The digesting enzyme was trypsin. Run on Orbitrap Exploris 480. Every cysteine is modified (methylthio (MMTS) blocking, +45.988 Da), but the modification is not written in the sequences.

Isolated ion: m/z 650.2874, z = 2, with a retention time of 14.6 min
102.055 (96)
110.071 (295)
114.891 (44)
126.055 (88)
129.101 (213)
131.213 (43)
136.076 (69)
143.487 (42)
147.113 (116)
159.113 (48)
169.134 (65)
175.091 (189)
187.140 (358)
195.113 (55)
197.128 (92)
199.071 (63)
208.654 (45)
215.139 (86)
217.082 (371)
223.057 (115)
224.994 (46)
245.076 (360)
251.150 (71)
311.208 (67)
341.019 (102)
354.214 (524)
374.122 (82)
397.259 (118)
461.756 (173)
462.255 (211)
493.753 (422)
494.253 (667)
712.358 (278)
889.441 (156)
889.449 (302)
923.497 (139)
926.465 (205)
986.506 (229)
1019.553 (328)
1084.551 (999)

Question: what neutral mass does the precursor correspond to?
1298.560 Da = 2 × (m/z − 1.00728).

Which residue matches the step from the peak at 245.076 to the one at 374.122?
Gap 129.046: glutamate (E), residue mass 129.043.

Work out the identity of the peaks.
y1 (147.113), y3 (397.259), y6 (712.358), y8 (926.465), b2 (245.076), b3 (374.122), y1-H2O (129.101), a2 (217.082), imm E (102.055), imm H (110.071)

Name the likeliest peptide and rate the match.
DEEDVEADHLK
Reliability: 0.99